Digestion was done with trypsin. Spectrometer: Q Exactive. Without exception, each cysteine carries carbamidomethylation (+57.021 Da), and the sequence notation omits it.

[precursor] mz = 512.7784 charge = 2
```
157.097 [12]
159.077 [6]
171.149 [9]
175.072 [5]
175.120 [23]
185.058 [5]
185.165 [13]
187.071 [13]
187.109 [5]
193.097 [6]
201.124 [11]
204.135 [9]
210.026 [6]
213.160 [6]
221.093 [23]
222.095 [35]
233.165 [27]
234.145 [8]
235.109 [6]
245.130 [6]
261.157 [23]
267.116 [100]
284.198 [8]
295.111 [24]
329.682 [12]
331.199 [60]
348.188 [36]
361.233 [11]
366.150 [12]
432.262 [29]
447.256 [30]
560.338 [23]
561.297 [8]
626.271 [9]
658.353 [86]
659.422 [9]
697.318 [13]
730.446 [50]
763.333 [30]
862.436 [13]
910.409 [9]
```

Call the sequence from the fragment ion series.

The uncharged mass of the precursor at m/z 512.7784 (2+) is 1023.542 Da.

With water plus a proton (19.018) as the starting point, the y ladder from the C-terminus reads:
y2 204.135: +185.117 = tentatively G + K, order unknown
y3 261.157: +57.022 = G
y4 348.188: +87.031 = S
y5 447.256: +99.068 = V
y6 560.338: +113.082 = L/I
y8 730.446: +170.108 = tentatively A + V, or G + L/I, order unknown
From the last y ion to the intact peptide (MH+): 294.10 = tentatively F + M(+15.99), or M + Y, order unknown

b ions in order from the N-terminus, measured from a proton (1.007):
b2 295.111: +294.104 = tentatively F + M(+15.99), or M + Y, order unknown
b3 366.150: +71.039 = A

Across the two ladders, b 366.150 to the complement of y 560.338: 99.07 = V

These singly charged ions give only part of the sequence: {294.104}AVLVSG{185.117}. I and L are not distinguished.

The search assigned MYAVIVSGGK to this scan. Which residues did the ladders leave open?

294.104 Da is MY, whose residues add up to 294.104.
185.117 Da is GK, whose residues add up to 185.116.
The peptide's calculated mass is 1023.542 Da.

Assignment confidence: 0.99
Fragment ions: 187.109 y2-NH3 | 204.135 y2 | 261.157 y3 | 267.116 a2 | 284.198 internal AVI | 295.111 b2 | 348.188 y4 | 366.150 b3 | 447.256 y5 | 560.338 y6 | 730.446 y8